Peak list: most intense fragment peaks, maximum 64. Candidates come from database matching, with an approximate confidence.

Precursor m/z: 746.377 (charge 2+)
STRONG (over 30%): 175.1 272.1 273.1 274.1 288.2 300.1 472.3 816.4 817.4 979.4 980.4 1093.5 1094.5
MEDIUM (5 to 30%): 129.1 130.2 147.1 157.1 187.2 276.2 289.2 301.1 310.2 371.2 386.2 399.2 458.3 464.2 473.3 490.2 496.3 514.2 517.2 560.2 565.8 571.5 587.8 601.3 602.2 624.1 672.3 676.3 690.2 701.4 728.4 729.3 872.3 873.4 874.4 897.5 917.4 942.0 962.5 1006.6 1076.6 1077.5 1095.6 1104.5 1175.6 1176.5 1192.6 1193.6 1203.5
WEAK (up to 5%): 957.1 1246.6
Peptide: ADIVNYSQEPVTR
Conf.: near certain
Monoisotopic mass: 1490.7365 Da
Cleavages seen: 10 of 12
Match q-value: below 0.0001
Neutral mass: 1490.739 Da
Interpreted peaks:
ion	m/z
y1	175.1
y2	276.2
y4	472.3
y5	601.3
y6	729.3
y7	816.4
y8	979.4
y8++	490.2
y9	1093.5
y10	1192.6
b2	187.2
b3	300.1
b4	399.2
b6	676.3
y1-H2O	157.1
y8-NH3	962.5
y9-NH3	1076.6
y10-NH3	1175.6
y10-H2O++	587.8
b5-NH3	496.3
b8-H2O	873.4
a3	272.1
a4	371.2
y4 M+1	473.3
y5 M+1	602.2
y7 M+1	817.4
y8 M+1	980.4
y9-NH3 M+1	1077.5
y9 M+1	1094.5
y10-NH3 M+1	1176.5
y10 M+1	1193.6

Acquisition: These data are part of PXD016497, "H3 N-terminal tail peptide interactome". The sample comes from Xenopus laevis. The sample: material: egg extract; extract: biotinylated H3.3 N-terminal tail peptide pull-down, streptavidin beads. Enzymatic digestion was performed using trypsin. MS2 spectra: HCD, acquired on Orbitrap Fusion. Fragments were measured at unit resolution, so match them within 0.5 m/z.